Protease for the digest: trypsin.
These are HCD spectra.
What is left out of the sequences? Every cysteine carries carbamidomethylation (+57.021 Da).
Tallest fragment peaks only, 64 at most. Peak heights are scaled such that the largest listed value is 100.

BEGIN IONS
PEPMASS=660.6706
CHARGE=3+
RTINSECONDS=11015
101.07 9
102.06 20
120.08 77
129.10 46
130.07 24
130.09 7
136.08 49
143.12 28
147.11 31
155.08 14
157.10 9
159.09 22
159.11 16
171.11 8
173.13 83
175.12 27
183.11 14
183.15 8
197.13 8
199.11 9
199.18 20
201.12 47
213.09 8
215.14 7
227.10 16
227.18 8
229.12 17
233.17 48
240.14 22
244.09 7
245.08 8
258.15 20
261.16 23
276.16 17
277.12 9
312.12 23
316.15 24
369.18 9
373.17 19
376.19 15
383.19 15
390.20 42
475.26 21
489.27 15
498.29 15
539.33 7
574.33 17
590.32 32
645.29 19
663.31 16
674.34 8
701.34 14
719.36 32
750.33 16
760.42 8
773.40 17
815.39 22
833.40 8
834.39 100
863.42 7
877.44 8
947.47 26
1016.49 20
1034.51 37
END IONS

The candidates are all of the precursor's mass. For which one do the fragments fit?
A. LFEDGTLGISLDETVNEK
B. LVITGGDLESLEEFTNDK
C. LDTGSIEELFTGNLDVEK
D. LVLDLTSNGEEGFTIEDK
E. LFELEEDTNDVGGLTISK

Answer: A
A count of matched b and y ions gives 12 for A, 1 for B, 3 for C, 2 for D and 3 for E.

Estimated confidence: 99%
Peak annotations: 834.39 (y7+), 173.13 (int(IS-CO)), 120.08 (Imm-F), 233.17 (a2+), 201.12 (int(IS)), 129.10 (y1-H2O+), 390.20 (b3+), 1034.51 (y9+), 719.36 (y6+), 590.32 (y5+), 147.11 (y1+), 143.12 (int(LG-CO)), 947.47 (y8+), 130.07 (y2-NH3++), 316.15 (int(SLD)), 261.16 (b2+), 815.39 (b8-H2O+), 1016.49 (y9-H2O+), 102.06 (Imm-E), 258.15 (y2-H2O+), 373.17 (y3-NH3+), 645.29 (b6-H2O+), 276.16 (y2+), 229.12 (int(LD)), 663.31 (b6+), 489.27 (y4+), 183.11 (int(IS-H2O)), 701.34 (y6-H2O+), 277.12 (int(FE)), 245.08 (int(ED)), 171.11 (int(LG)), 197.13 (int(TL-H2O)), 833.40 (b8+), 130.09 (y1-NH3+), 215.14 (int(TL)), 244.09 (int(NE))